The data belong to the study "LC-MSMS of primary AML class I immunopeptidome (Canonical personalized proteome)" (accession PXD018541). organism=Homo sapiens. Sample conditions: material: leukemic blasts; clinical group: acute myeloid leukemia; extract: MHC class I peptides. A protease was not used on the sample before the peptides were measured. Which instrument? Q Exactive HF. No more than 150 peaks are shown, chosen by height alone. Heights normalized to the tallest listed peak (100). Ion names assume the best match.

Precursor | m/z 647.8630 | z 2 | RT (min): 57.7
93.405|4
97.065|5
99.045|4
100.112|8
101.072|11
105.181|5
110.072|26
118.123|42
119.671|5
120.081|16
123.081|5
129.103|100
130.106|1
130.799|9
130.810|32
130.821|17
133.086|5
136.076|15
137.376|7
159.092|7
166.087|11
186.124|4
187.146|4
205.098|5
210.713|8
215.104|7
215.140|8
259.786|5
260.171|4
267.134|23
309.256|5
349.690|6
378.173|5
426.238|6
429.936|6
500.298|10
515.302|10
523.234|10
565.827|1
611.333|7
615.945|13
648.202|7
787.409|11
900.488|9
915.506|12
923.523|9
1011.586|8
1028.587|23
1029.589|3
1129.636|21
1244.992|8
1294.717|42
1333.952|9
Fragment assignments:
prec	1294.717
b9	1028.587
y2	267.134
b10	1129.636
imm. F	120.081
b8	915.506
b7	787.409
y1	166.087
b4	500.298
y8	923.523
imm. W	159.092
b5-H2O	611.333
b2	186.124
b9+i	1029.589
Peptide candidates:
1. KGWKEGTKITF | 99%
PTMs: none
Calculated mass: 1293.7081 Da